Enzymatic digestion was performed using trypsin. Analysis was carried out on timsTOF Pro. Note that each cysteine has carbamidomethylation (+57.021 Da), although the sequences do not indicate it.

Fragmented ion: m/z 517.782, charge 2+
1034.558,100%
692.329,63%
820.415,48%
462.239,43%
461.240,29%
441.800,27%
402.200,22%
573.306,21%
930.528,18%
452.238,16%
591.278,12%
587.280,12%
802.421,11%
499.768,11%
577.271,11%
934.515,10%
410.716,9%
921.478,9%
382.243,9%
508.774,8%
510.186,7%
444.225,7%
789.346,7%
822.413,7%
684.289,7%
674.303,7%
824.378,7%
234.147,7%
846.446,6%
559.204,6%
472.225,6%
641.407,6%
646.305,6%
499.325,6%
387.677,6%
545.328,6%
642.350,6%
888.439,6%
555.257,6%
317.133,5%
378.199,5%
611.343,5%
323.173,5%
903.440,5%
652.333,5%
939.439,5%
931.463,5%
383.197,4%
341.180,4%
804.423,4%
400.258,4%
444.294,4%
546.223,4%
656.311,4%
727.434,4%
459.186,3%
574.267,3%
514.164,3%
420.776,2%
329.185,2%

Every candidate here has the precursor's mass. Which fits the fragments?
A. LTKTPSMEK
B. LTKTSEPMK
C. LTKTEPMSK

Answer: C

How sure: 99%
Annotation: precursor = 1034.56, y6 = 692.33, y7 = 820.42, y4 = 462.24, y8^2 = 461.24, y7-NH3^2 = 402.20, y8-H2O^2 = 452.24, y5 = 591.28, y7-H2O = 802.42, y7^2 = 410.72, y8 = 921.48, precursor-H2O^2 = 508.77, y4-H2O = 444.23, y2 = 234.15, b8 = 888.44